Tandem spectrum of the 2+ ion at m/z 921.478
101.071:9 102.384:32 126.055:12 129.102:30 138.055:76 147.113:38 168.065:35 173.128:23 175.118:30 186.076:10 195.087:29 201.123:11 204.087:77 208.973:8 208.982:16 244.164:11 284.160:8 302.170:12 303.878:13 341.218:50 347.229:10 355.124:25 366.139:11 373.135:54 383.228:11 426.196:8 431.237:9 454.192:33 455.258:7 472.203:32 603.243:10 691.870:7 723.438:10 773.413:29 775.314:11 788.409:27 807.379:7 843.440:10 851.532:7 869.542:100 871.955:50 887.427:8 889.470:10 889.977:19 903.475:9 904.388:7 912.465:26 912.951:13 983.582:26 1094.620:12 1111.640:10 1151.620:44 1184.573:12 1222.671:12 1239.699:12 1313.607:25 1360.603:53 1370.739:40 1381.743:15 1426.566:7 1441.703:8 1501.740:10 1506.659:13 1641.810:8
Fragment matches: [(147.113, "y1"), (244.164, "y2"), (341.218, "y3"), (455.258, "y4"), (1184.573, "y10"), (1313.607, "y11"), (1441.703, "y12"), (1641.810, "y14"), (201.123, "b2"), (302.170, "b3"), (773.413, "b7"), (1501.740, "b13"), (129.102, "y1-18"), (284.160, "b3-18"), (383.228, "b4-18"), (173.128, "a2"), (912.465, "prec-18(2+)"), (912.951, "prec-17(2+)"), (355.124, "int(EDQ-18)"), (373.135, "int(EDQ)"), (472.203, "int(EDQV)"), (101.071, "imm. Q")]
Top candidate: TVTVKEDQVMQQNPPK - 99%
Elemental formula: C78H132N22O27S; Theoretical neutral mass: 1840.9353 Da; Share of listed intensity explained: 32%; Bond coverage: 10 of 15; Source protein: Myosin-7 (MYH7, P12883); Taxon: Homo sapiens

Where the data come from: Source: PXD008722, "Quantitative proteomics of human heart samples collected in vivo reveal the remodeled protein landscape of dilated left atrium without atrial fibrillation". The sample was taken from Homo sapiens. The sample: material: right atrium biopsy; clinical group: mitral valve regurgitation; fraction: 10. Digestion was done with trypsin. For these measurements the instrument was Q Exactive and fragmentation was done by HCD.